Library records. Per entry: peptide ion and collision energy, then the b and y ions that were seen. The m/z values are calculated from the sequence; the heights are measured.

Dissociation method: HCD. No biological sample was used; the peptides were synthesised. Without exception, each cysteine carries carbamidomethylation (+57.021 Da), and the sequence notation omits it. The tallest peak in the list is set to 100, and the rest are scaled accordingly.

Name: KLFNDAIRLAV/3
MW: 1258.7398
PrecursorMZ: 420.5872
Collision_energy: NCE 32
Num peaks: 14
118.0863 26 y1
189.1234 5 y2
242.1863 6 b2
389.2547 10 b3
458.3085 44 y4
479.7771 21 b8²⁺
503.2976 6 b4
571.3926 100 y5
571.8376 4 b10²⁺
618.3246 45 b5
642.4297 18 y6
689.3617 7 b6
757.4567 4 y7
802.4457 7 b7

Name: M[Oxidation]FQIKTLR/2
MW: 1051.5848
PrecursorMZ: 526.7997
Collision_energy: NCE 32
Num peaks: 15
175.1190 31 y1
288.2030 11 y2
295.1111 30 b2
315.7185 3 y5²⁺
379.7478 15 y6²⁺
389.2507 50 y3
423.1697 46 b3
453.2820 27 y7²⁺
517.3456 88 y4
536.2537 8 b4
630.4297 92 y5
758.4883 100 y6
765.3964 3 b6
878.4804 1 b7
905.5567 22 y7

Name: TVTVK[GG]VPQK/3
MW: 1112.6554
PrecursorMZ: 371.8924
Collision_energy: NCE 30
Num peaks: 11
147.1128 8 y1
186.6157 3 y3²⁺
201.1234 32 b2
275.1714 8 y2
302.1711 4 b3
357.2189 2 y5²⁺
372.2242 100 y3
406.7531 3 y6²⁺
471.2926 15 y4
713.4304 15 y5
812.4988 1 y6

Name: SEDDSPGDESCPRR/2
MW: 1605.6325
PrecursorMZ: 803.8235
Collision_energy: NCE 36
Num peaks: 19
175.1190 16 y1
217.0819 11 b2
332.1089 6 b3
428.2728 4 y3
447.1358 5 b4
460.2061 2 y7²⁺
488.7169 3 y8²⁺
534.1678 5 b5
537.2433 30 y9²⁺
580.7593 100 y10²⁺
588.3035 1 y4
638.2728 26 y11²⁺
675.3355 6 y5
695.7863 9 y12²⁺
803.2690 2 b8
976.4265 3 y8
1073.4792 6 y9
1160.5114 1 y10
1432.5281 2 b13

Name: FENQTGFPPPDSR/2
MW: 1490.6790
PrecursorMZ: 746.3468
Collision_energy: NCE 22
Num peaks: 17
262.1510 9 y2
277.1183 4 b2
391.1612 3 b3
474.2307 3 y4
519.2198 5 b4
571.2834 12 y5
608.2913 5 y11²⁺
620.2675 6 b5
668.3362 100 y6
677.2889 3 b6
815.4046 7 y7
824.3574 21 b7
872.4261 18 y8
921.4101 3 b8
973.4738 11 y9
1018.4629 1 b9
1101.5323 2 y10

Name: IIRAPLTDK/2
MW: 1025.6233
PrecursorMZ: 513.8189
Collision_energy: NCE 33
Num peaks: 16
147.1128 100 y1
227.1754 7 b2
262.1397 48 y2
276.1868 15 b5²⁺
332.7289 3 b6²⁺
363.1874 22 y3
383.2765 16 b3
454.3136 17 b4
457.2769 5 y8²⁺
573.3243 4 y5
644.3614 6 y6
664.4504 48 b6
765.4981 28 b7
800.4625 11 y7
880.5251 88 b8
913.5466 9 y8